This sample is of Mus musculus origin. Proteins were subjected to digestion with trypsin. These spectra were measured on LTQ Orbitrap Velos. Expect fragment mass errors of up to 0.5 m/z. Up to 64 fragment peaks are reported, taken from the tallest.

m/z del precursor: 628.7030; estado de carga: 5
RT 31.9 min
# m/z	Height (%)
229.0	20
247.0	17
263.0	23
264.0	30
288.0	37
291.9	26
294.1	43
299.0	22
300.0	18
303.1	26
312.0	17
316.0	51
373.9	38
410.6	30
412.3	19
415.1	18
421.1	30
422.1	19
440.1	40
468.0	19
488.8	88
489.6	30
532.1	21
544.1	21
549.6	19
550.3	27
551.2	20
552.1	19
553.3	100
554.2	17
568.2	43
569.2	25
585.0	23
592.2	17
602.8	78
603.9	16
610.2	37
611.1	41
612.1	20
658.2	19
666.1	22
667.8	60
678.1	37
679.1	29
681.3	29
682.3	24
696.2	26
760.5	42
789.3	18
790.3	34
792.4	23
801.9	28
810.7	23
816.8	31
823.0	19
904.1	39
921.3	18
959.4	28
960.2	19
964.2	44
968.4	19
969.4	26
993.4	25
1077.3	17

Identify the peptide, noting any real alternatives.
QYFEKYPGDHELLWEVEGVGHWHQR
Certainty: 99%
Not ruled out: -

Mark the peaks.
y(9)^2 at 553.3, y(8)^2 at 488.8, b(4) at 568.2, y(12)^2 at 760.5, y(3) at 440.1, b(14)^2 at 904.1, y(13)^2 at 816.8, y(8)-17 or b(15)-18^2 at 959.4, b(4)-18 at 550.3, y(2) at 303.1, b(5) at 696.2, b(2) at 291.9, b(15)^2 at 968.4

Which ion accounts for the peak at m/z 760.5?
m/z 760.5: y(12)^2, the last 12 residues (WEVEGVGHWHQR), charge 2+.

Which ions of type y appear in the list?
y2, y3, y8, y9, y12 and y13.

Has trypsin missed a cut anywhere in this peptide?
Missed cleavage count: 1; located after K5.